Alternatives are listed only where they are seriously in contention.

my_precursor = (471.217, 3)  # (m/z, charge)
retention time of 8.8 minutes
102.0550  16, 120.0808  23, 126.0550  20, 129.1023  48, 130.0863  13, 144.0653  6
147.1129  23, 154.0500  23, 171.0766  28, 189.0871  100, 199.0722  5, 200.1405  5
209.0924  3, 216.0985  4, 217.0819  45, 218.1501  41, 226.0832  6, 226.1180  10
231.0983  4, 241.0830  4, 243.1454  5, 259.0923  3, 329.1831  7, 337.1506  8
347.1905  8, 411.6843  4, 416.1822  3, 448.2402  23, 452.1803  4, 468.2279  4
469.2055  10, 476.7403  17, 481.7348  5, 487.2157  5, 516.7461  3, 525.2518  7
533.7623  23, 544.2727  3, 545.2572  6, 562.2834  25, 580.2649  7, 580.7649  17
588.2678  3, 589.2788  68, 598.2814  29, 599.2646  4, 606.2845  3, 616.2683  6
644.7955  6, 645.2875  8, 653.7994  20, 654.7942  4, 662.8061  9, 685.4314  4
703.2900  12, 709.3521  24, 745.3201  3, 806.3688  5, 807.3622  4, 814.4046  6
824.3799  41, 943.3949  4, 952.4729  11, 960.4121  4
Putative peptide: SEENKDFNTEAK (confident)
Formula: C58H90N16O25
Monoisotopic mass: 1410.6263 Da
Explained intensity: 76%
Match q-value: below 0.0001
Protein: TM2 domain-containing protein (Celly_1754, F0RBF6)
Protein positions: 2-13
Measured neutral mass: 1410.629 Da
Identified fragments:
102.0550  16 (immonium E), 120.0808  23 (immonium F), 126.0550  20 (unassigned), 129.1023  48 (y1-H2O), 130.0863  13 (y1-NH3), 144.0653  6 (unassigned)
147.1129  23 (y1), 154.0500  23 (unassigned), 171.0766  28 (unassigned), 189.0871  100 (a2), 199.0722  5 (b2-H2O), 200.1405  5 (y2-H2O)
209.0924  3 (unassigned), 216.0985  4 (int NT), 217.0819  45 (b2), 218.1501  41 (y2), 226.0832  6 (unassigned), 226.1180  10 (unassigned)
231.0983  4 (int TE), 241.0830  4 (int EE-H2O), 243.1454  5 (int NK), 259.0923  3 (int EE), 329.1831  7 (y3-H2O), 337.1506  8 (unassigned)
347.1905  8 (y3), 411.6843  4 (unassigned), 416.1822  3 (unassigned), 448.2402  23 (y4), 452.1803  4 (unassigned), 468.2279  4 (y8-NH3^2)
469.2055  10 (unassigned), 476.7403  17 (y8^2), 481.7348  5 (unassigned), 487.2157  5 (int ENKD), 516.7461  3 (unassigned), 525.2518  7 (y9-NH3^2)
533.7623  23 (y9^2), 544.2727  3 (y5-H2O), 545.2572  6 (y5-NH3), 562.2834  25 (y5), 580.2649  7 (unassigned), 580.7649  17 (unassigned)
588.2678  3 (b5), 589.2788  68 (y10-H2O^2), 598.2814  29 (y10^2), 599.2646  4 (unassigned), 606.2845  3 (unassigned), 616.2683  6 (unassigned)
644.7955  6 (unassigned), 645.2875  8 (unassigned), 653.7994  20 (y11-H2O^2), 654.7942  4 (unassigned), 662.8061  9 (y11^2), 685.4314  4 (unassigned)
703.2900  12 (b6), 709.3521  24 (y6), 745.3201  3 (unassigned), 806.3688  5 (y7-H2O), 807.3622  4 (unassigned), 814.4046  6 (unassigned)
824.3799  41 (y7), 943.3949  4 (unassigned), 952.4729  11 (y8), 960.4121  4 (unassigned)

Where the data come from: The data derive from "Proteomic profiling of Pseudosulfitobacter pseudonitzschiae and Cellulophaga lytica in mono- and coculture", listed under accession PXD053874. Species listed for the study: Cellulophaga lytica and Pseudosulfitobacter pseudonitzschiae. Recorded for this sample: material: cells from agar colonies; medium: RMAR agar (1.2% agar). The digestion used trypsin. Instrument: Orbitrap Exploris 480; fragmentation: HCD.